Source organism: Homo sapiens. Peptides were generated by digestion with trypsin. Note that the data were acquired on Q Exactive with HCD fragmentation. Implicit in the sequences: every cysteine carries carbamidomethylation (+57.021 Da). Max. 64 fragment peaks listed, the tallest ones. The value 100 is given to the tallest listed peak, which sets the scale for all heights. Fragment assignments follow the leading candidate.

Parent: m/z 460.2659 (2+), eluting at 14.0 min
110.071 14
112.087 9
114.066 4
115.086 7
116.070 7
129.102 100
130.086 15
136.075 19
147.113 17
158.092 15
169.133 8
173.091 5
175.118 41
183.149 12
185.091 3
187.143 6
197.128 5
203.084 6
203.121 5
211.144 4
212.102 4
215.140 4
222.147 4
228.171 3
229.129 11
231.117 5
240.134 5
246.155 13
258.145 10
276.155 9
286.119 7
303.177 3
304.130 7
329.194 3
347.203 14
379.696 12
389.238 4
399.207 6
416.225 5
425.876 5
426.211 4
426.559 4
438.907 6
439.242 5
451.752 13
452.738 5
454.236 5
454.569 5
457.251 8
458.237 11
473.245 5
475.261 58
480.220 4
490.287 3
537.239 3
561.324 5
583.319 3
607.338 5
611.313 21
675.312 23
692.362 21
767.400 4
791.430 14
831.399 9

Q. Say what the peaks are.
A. y1-H2O = 129.102, y6 = 692.362, y1 = 147.113, y1-NH3 = 130.086, y7 = 791.430, precursor-NH3²⁺ = 451.752, y2-H2O = 258.145, y2 = 276.155, y5 = 561.324, y3 = 389.238, b2-NH3 = 211.144, b2 = 228.171, y4 = 490.287

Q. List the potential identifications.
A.
* KVMATIEK, probability 0.99

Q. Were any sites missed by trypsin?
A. 1, located after K1.

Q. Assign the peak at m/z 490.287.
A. The m/z 490.287 peak is y4, meaning the last 4 residues (TIEK), charge 1+.

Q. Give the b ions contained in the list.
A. b2.